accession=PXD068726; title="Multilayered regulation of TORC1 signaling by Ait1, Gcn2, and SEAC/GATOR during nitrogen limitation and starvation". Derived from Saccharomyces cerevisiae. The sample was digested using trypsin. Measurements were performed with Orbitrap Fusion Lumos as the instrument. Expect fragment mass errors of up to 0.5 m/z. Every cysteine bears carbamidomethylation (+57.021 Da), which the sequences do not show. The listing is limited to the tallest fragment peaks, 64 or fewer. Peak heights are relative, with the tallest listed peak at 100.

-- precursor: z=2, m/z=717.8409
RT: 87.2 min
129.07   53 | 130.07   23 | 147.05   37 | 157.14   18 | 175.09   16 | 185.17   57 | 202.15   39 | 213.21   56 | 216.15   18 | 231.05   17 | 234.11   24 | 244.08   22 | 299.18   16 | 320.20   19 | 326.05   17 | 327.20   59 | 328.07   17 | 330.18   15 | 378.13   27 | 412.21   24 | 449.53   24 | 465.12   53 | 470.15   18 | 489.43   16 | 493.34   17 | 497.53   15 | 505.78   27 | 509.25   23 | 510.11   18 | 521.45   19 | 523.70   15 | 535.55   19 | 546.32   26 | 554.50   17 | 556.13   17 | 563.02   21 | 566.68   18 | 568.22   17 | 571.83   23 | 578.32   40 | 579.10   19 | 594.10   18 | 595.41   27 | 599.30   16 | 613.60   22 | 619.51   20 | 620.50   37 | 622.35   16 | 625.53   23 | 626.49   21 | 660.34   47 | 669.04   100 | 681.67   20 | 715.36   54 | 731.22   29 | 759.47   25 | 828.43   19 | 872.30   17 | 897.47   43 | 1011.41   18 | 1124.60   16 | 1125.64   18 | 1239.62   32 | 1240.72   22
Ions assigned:
- 147.05: y1 +K
- 234.11: y2 +S
- 378.13: y4 +GS
- 465.12: y5 +S
- 578.32: y6 +L
- 715.36: y7 +H
- 828.43: y8 +L
- 213.21: b2 +PD
- 327.20: b3 +N
- 129.07: y1-H2O
- 216.15: y2-H2O
- 897.47: y9-H3PO4
- 505.78: y10-H3PO4(2+)
- 1124.60: y11-H3PO4
- 563.02: y11-H3PO4(2+)
- 1239.62: y12-H3PO4
- 620.50: y12-H3PO4(2+)
- 509.25: b5-H3PO4
- 622.35: b6-H3PO4
- 185.17: a2
- 299.18: a3
- 412.21: a4
- 669.04: precursor-H3PO4(2+)
- 1240.72: y12-H3PO4 iso1
Peptide: PDNLS(ph)LHLSGSSK
Certainty: high
Chemical formula: C57H96N17O24P
Calculated monoisotopic mass: 1433.6552 Da
Intensity explained: 52%
Backbone bonds with an ion: 9 of 12
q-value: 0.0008
Protein: Uracil permease (FUR4, P05316)
Protein's organism: Saccharomyces cerevisiae
Stretches of unproven order: P1-D2, L4-S5, G10-S11